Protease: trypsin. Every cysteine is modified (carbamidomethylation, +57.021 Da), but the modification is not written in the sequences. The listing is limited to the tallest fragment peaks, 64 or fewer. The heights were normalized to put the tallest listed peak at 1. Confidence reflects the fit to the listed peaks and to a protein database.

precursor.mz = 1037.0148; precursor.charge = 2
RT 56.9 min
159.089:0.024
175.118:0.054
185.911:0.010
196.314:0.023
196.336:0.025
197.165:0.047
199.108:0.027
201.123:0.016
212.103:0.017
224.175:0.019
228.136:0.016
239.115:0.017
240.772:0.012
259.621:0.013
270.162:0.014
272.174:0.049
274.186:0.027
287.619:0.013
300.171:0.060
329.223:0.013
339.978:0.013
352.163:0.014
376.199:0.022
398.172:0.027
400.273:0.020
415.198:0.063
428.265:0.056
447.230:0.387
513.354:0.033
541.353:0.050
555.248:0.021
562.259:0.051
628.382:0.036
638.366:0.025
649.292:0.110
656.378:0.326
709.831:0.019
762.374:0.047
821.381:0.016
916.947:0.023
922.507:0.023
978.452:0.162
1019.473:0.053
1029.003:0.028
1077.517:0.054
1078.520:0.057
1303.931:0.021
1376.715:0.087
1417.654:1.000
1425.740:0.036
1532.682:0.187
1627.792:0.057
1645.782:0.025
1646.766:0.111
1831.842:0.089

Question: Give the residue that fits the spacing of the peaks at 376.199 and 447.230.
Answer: A residue mass of 71.037, that of alanine (A), matches the observed gap of 71.031.

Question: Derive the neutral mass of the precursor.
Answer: Applying (m/z − 1.00728) × 2 yields 2072.015 Da.

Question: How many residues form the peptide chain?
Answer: Residue count: 18.

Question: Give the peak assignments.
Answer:
159.09	Imm-W
175.12	y(1)
201.12	int IS
212.10	int PN
224.18	b(2)-H2O
272.17	int IW-CO
300.17	int IW
376.20	y(3)
400.27	a(3)
415.20	int WLD
428.27	b(3)
447.23	y(4)
513.35	a(4)
541.35	b(4)
562.26	y(5)
628.38	a(5)
638.37	b(5)-H2O
649.29	y(6)
656.38	b(5)
762.37	y(7)
978.45	y(9)
1077.52	y(10)
1078.52	y(10) 13C
1417.65	y(13)
1532.68	y(14)
1645.78	y(15)
1831.84	y(16)

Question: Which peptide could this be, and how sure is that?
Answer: KIWLDPNEVSEISN[Deamidated]ANSR
Probability: 99%

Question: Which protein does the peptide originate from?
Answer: Ribosomal protein L19 (SMACR_12706, A0A8S8ZZE1), residues 21 to 38.

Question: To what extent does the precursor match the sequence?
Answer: Since the calculated m/z is 1037.0160, the error works out to -1.2 ppm.

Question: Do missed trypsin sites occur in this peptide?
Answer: The missed-cleavage count is 1, with no cut after K1.